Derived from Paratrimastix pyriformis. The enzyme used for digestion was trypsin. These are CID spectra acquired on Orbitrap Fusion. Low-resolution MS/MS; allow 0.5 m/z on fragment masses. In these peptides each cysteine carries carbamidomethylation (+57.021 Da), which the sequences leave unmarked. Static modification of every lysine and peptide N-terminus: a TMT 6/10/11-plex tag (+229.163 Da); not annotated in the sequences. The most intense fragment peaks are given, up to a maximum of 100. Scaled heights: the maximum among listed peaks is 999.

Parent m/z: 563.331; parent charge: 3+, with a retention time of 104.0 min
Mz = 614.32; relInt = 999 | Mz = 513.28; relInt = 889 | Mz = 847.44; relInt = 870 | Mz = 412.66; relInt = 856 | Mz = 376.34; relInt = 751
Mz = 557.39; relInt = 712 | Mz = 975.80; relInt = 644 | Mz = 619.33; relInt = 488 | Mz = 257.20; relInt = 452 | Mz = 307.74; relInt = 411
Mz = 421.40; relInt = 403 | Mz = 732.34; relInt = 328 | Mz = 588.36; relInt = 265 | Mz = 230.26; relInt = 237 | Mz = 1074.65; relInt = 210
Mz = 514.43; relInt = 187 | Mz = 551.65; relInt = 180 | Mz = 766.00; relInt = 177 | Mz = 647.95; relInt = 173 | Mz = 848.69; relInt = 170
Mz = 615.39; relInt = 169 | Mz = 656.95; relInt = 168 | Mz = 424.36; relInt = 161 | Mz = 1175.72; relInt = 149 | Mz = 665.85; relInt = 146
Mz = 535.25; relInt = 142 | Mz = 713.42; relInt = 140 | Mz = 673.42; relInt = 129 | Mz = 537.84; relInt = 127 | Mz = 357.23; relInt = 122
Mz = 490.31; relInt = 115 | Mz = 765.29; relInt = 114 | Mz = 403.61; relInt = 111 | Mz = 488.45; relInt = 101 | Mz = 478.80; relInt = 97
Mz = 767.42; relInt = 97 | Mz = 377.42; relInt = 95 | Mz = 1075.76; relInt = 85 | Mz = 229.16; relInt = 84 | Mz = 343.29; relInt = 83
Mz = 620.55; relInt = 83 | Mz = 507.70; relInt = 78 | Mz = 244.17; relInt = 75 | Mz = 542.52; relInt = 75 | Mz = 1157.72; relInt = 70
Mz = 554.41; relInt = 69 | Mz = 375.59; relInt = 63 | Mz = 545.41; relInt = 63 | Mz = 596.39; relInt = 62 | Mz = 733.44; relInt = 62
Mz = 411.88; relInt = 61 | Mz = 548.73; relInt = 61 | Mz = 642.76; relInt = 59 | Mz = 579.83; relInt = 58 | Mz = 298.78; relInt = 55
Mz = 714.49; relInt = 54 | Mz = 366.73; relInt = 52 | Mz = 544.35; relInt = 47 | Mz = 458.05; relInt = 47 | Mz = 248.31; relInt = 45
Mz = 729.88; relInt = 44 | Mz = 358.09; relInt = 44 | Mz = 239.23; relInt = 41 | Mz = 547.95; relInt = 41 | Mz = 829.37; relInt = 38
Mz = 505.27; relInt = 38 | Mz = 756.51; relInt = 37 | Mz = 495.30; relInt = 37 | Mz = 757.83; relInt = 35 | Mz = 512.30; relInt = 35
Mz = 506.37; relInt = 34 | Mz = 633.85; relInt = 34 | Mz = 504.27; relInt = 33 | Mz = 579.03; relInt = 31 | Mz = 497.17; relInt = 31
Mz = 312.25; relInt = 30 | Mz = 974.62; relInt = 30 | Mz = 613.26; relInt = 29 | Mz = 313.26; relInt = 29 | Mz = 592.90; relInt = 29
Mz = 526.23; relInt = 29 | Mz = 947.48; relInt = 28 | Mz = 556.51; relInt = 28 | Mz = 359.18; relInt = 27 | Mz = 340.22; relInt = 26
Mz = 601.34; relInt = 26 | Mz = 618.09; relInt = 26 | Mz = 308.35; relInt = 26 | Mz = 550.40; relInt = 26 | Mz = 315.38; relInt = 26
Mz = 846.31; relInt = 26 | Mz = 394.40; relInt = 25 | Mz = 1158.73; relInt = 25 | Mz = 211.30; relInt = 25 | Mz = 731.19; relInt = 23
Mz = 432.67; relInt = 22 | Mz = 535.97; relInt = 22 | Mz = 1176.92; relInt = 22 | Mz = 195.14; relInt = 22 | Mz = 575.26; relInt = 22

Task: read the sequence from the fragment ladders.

Given a precursor m/z of 563.331 and a charge of 3+, the neutral mass equals 1686.971 Da.

The y ladder begins at 19.018 (water plus a proton) and is read from the C-terminus:
y1 376.34: +357.32 = K(+229.16)
y2 513.28: +136.94 = H
y3 614.32: +101.04 = T
y4 713.42: +99.10 = V
Final y -> MH+: 974.56 = a gap, left open

Series: b; read from: N-terminus; start: a proton (1.007):
b1 343.29: +342.28 = L/I with the terminal +229.16
b2 490.31: +147.02 = F
b3 619.33: +129.02 = E
b4 732.34: +113.01 = L/I
b5 847.44: +115.10 = D
b7 1074.65: +227.21 = a gap (could be A + R, or L/I + N, or Q + V, in either order)
b8 1175.72: +101.07 = T
Step from the last b ion to MH+ less water: 494.25 = a gap (could be H + K(+229.16), in either order)

Between the cleavages of b 847.44 and y 713.42, by the precursor mass: 128.13 = Q

Assigned peptide LFELDQVTHK, theoretical mass 1686.971 Da. Telling L from I takes more than these masses.

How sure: high
What each peak is:
* 614.32 = y3
* 513.28 = y2
* 847.44 = b5
* 376.34 = y1
* 557.39 = prec-H2O^3
* 619.33 = b3
* 257.20 = y2^2
* 307.74 = y3^2
* 421.40 = y5^2
* 732.34 = b4
* 588.36 = b8^2
* 1074.65 = b7
* 514.43 = y2 isotope
* 647.95 = b9-H2O^2
* 615.39 = y3 isotope
* 656.95 = b9^2
* 424.36 = b5^2
* 1175.72 = b8
* 535.25 = y7^2
* 713.42 = y4
* 673.42 = y9^2
* 537.84 = b7^2
* 357.23 = y4^2 or y7^3
* 490.31 = b2
* 488.45 = b6^2
* 478.80 = y6^2
* 377.42 = y1 isotope
* 1075.76 = b7 isotope
* 343.29 = b1
* 733.44 = b4 isotope
* 495.30 = y2-H2O
* 601.34 = b3-H2O
* 1176.92 = b8 isotope